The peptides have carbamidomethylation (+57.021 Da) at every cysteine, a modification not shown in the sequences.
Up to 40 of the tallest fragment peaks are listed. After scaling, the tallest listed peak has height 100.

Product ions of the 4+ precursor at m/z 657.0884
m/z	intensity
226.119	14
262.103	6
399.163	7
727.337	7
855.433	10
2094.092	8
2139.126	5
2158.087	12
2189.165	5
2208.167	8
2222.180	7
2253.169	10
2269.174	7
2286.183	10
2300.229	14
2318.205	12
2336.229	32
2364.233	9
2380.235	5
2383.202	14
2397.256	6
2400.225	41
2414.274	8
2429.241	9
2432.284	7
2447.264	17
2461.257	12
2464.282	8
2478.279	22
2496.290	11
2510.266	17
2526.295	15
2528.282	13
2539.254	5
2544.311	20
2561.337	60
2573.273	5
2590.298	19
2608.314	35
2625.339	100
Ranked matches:
1) PQNKAARLQISM(+15.99)CQKKAKEHNE, 90%
PTMs: oxidation on M12 | Formula: C108H185N37O35S2 | Theoretical neutral mass: 2624.3275 Da | Precursor mass error: -1.2 ppm | Matched intensity: 58% | Bonds covered: 9 of 21 | Species: Homo sapiens | Measured neutral mass: 2624.324 Da
Ions assigned:
262.103 y2 +NE
399.163 y3 +H
727.337 y6 +AKE
855.433 y7 +K
2158.087 y18
2286.183 y19 +K
2400.225 y20 +N
2528.282 y21 +Q
226.119 b2 +PQ
2364.233 b20
2478.279 b21 +N
2094.092 y18-CH4SO
2222.180 y19-CH4SO
2336.229 y20-CH4SO
2383.202 y20-NH3
2464.282 y21-CH4SO
2510.266 y21-H2O
2300.229 b20-CH4SO
2414.274 b21-CH4SO
2461.257 b21-NH3
2625.339 precursor

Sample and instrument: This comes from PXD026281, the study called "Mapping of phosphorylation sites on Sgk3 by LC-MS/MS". Origin (species): Homo sapiens. Sample conditions: strain: HEK 293T cells (expression host); material: purified recombinant Sgk3 protein; extract: GluC digest. The proteins underwent Glu-C digestion. The measurements were made on Q Exactive. Fragment peaks have been charge-reduced to 1+ wherever their charge could be determined.